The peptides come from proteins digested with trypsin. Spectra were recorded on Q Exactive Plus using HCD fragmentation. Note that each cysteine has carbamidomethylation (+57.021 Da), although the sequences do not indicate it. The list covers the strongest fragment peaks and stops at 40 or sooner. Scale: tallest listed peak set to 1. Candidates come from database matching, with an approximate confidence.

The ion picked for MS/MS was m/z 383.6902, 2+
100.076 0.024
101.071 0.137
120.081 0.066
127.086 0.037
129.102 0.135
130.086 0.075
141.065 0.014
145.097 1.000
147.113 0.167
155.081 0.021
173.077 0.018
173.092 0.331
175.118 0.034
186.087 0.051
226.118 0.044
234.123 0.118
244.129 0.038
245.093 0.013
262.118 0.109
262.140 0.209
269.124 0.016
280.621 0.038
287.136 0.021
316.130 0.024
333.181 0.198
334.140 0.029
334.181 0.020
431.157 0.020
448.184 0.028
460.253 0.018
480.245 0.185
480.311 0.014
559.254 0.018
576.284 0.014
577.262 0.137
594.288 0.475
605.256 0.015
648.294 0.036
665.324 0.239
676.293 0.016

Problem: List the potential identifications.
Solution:
1. TANFADK [near certain, 99%]

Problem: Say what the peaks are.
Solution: {"120.081": "immonium F", "129.102": "y1-18", "130.086": "y1-17", "145.097": "a2", "147.113": "y1", "155.081": "b2-18", "173.092": "b2", "186.087": "int. AN", "234.123": "int. NF-28", "244.129": "y2-18", "262.118": "int. NF", "262.140": "y2", "269.124": "b3-18", "287.136": "b3", "334.140": "int. FAD", "448.184": "int. NFAD", "480.245": "y4", "576.284": "y5-18", "577.262": "y5-17", "594.288": "y5", "648.294": "y6-17", "665.324": "y6"}